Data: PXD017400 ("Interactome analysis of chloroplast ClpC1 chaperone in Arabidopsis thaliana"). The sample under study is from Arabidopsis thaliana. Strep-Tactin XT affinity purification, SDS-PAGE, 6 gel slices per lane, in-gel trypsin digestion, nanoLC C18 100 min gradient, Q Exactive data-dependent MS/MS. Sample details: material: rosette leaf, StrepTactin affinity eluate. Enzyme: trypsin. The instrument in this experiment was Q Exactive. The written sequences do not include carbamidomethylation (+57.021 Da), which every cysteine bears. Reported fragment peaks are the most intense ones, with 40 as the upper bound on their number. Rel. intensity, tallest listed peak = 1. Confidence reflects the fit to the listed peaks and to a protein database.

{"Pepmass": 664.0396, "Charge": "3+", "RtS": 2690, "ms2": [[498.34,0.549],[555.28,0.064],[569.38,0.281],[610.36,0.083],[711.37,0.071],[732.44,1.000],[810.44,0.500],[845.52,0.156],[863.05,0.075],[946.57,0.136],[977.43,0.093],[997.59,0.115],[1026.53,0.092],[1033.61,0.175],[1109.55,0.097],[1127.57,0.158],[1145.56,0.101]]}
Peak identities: 498.34 y4; 569.38 y5 +A; 732.44 y6 +Y; 845.52 y7 +L; 946.57 y8 +T; 1033.61 y9 +S; 810.44 b8; 1026.53 b10-H2O; 1127.57 b11-H2O
Shortlist:
1. PLIVTGNDFSTLYAPLIR, 90%
PTMs: none; Elemental formula: C93H148N22O26; Cleavages seen: 7 of 17; Specificity: one end was not made by the enzyme; Stretches of unproven order: P1-D8, P15-R18